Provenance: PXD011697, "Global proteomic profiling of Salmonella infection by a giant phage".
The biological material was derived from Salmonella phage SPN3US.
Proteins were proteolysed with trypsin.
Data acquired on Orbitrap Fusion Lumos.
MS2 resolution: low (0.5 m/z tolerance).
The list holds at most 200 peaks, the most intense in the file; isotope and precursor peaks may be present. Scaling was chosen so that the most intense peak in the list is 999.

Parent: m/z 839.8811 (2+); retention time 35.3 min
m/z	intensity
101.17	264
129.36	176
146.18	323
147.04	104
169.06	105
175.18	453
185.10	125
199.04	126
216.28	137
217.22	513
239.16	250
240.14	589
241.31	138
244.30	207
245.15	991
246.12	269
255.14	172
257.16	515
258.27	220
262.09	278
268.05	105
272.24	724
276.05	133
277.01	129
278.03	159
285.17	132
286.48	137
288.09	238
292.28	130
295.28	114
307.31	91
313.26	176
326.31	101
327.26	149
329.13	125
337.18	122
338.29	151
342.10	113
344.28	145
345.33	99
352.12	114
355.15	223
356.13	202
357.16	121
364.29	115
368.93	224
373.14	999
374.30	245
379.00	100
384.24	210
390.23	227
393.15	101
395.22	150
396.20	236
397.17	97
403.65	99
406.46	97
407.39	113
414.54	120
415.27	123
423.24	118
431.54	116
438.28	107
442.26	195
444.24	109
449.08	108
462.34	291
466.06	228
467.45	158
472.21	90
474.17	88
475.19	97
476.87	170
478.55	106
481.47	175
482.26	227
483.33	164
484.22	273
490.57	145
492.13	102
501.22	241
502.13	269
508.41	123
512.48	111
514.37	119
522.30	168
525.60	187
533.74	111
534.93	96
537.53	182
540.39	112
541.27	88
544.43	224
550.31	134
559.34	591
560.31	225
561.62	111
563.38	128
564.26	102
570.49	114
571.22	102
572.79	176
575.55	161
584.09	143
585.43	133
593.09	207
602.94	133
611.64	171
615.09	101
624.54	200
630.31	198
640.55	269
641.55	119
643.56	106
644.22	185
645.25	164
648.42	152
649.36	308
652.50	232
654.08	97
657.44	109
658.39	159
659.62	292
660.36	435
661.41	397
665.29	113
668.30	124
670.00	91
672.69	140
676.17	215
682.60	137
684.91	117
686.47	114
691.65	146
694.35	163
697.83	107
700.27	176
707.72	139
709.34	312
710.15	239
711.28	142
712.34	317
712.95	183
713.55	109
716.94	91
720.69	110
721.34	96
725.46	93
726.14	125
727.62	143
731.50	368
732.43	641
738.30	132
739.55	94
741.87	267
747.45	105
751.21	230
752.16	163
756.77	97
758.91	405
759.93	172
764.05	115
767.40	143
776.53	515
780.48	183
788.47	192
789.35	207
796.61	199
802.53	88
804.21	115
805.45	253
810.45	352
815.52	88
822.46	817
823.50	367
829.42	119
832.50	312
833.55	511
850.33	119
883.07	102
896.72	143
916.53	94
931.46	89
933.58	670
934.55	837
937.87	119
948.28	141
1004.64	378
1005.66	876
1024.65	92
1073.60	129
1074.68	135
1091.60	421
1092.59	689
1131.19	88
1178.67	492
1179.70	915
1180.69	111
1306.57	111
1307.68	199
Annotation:
175.18,y1
272.24,y2
559.34,y5
660.36,y6
731.50,y7
832.50,y8
933.58,y9
1004.64,y10
1091.60,y11
1178.67,y12
245.15,b2
501.22,b4
1306.57,b13
355.15,b3-18
484.22,b4-17
571.22,b5-17
658.39,b6-17
829.42,b8-18
931.46,b9-17
217.22,a2
373.14,b3 or y3
Peptide matches: {"DEQQSSATTATGETPR": "98%"}
Modified residues: none; Precursor mass error: +2.1 ppm; Intensity explained: 20%; Backbone bonds with an ion: 12 of 15; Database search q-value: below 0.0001